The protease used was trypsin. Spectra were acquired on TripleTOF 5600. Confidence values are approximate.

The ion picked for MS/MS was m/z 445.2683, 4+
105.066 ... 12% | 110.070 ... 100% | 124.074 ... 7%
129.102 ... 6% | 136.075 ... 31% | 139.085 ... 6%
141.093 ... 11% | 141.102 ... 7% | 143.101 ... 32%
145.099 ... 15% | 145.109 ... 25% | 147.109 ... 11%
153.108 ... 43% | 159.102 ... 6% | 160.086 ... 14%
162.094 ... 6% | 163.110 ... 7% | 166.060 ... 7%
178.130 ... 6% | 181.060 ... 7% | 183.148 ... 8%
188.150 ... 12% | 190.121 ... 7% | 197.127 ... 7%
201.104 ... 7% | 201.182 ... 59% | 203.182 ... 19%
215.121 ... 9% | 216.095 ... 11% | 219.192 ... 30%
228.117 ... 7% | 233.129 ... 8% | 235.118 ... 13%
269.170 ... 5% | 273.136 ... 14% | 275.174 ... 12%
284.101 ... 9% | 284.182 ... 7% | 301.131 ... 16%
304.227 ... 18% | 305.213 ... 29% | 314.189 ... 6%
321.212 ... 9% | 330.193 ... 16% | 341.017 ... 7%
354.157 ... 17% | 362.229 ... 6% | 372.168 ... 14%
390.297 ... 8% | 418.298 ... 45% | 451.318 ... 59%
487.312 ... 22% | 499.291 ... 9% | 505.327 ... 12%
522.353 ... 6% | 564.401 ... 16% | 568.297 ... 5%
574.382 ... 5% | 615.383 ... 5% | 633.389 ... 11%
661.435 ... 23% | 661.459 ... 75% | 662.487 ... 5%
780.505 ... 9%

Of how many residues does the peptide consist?
The peptide has 10 residues.

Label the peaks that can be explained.
451.318 = y(1)+ +K[iTRAQ8plex], 564.401 = y(2)+ +L, 661.459 = y(3)+ +P, 418.298 = b(1)+ +[iTRAQ8plex]-L, 505.327 = b(2)+ +S, 633.389 = b(3)+ +Q, 780.505 = y(4)-H2O+, 487.312 = b(2)-H2O+, 615.383 = b(3)-H2O+, 390.297 = a(1)+, 372.168 = int. AYH, 110.070 = imm. H, 136.075 = imm. Y, 305.213 = intact tag

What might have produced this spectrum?
1. [iTRAQ8plex]-LSQLAYHPLK[iTRAQ8plex] (0.90)

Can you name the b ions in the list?
b1, b2 and b3.

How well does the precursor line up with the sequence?
The mass error is -15.2 ppm, as the calculated m/z is 445.2751.

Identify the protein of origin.
Protein Niban 2 (Niban2, Q8R1F1), residues 392 to 401.